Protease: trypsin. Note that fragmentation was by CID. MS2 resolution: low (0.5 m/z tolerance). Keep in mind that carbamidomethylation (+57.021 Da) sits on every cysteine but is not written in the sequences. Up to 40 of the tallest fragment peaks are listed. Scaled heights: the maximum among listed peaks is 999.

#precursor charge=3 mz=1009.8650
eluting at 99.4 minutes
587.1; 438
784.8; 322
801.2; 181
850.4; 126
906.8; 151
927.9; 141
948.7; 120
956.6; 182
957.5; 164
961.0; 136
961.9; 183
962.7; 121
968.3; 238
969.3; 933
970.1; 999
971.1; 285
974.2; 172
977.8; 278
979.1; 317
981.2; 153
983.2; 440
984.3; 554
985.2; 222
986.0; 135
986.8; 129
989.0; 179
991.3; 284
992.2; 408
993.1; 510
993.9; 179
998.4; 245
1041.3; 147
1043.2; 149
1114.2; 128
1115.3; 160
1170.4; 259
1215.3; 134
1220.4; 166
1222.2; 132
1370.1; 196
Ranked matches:
- VLDLENNWETISTAIITANQLTGQLNR: 90%
Molecular formula: C131H215N37O45; Calculated mass: 3026.5673 Da; Error: +1.9 ppm; Share of listed intensity explained: 34%; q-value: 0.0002; Measured neutral mass: 3026.573 Da; Residues whose order the peaks leave open: V1-N7, E9-I15, T17-A18, N19-Q20, G23-L25, N26-R27
Ion assignments:
b8	984.3
b18^2	993.1
y5	587.1
b14-H2O^2	784.8
b21^2	1170.4
b8 13C	985.2
b25^2	1370.1
y7	801.2
y20^2	1115.3
b16^2	906.8
y9	1043.2
y11	1215.3
b20^2	1114.2
b15^2	850.4